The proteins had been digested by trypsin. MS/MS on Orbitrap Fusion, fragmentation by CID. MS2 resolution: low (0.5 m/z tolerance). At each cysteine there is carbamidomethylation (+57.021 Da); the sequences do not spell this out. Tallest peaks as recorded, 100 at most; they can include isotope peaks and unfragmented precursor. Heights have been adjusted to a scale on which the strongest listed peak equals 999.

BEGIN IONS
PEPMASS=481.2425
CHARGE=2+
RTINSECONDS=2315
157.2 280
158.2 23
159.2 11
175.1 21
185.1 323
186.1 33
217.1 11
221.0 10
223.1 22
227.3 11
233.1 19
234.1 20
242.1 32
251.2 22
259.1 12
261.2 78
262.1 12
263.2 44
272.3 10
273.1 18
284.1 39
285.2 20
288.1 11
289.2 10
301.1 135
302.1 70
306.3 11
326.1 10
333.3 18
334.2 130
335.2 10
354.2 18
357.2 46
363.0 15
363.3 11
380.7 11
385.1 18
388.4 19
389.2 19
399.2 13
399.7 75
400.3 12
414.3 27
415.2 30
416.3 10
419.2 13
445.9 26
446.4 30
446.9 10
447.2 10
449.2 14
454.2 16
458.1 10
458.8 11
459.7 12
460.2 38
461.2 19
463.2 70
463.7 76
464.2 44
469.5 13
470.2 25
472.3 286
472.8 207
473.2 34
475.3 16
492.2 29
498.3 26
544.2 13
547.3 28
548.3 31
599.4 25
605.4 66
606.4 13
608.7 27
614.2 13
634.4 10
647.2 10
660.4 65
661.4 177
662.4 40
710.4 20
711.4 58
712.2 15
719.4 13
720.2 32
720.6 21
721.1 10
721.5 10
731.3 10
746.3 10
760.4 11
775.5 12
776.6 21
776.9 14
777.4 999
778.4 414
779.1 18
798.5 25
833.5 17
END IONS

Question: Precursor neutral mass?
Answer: Evaluating 2 × (m/z − 1.00728) gives 960.470 Da.

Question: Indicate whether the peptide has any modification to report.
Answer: No modifications to list.

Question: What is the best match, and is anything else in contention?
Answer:
#1 AIGDLESEK, probability 0.98

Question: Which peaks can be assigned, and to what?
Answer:
777.4	y7
778.4	y7 isotope
185.1	b2
472.3	prec-H2O++
157.2	a2
605.4	y5
357.2	b4
242.1	b3
720.2	y6
492.2	y4
470.2	b5
599.4	b6
606.4	y5 isotope

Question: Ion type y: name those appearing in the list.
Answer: y4, y5, y6 and y7.